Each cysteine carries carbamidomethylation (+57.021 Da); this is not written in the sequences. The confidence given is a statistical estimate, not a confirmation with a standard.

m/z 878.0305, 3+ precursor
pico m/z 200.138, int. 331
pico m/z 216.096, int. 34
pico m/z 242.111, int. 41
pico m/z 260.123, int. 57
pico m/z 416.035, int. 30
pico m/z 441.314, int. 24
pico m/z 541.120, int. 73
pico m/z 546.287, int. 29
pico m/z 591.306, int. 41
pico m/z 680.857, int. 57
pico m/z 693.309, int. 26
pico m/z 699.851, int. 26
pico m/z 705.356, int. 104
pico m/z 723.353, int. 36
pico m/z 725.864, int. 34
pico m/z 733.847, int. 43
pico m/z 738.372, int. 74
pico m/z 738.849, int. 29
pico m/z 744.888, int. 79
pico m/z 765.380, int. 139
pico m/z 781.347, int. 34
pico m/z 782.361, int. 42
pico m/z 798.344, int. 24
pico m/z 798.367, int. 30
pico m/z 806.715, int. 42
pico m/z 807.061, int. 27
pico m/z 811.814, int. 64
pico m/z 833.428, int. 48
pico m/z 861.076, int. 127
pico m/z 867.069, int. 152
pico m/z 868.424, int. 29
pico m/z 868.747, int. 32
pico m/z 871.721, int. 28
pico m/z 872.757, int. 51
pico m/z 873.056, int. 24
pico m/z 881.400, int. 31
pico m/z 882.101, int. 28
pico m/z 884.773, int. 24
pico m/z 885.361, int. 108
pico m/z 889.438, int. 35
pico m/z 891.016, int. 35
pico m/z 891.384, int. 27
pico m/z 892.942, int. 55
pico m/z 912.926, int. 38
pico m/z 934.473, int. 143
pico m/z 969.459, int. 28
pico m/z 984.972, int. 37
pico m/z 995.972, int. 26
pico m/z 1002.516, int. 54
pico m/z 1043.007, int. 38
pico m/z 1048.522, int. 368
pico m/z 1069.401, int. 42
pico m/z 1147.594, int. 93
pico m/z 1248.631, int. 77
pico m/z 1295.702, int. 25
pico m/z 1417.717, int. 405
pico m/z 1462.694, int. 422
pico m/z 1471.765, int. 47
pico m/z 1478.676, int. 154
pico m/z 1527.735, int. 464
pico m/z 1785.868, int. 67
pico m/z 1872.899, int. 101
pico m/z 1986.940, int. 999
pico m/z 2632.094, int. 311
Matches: {"YGNLNESEEAVEEVNSENDM[Oxidation]SEK": "60%"}
Neutral mass: 2631.070 Da
Peaks accounted for:
ion	m/z
y_9	1069.401
precursor	2632.094

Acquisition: Sample source (organism): Cuniculiplasma divulgatum. The sample: strain: S5 (JCM 30642T); material: cells; medium: modified DSMZ medium 88. Proteins were digested with trypsin.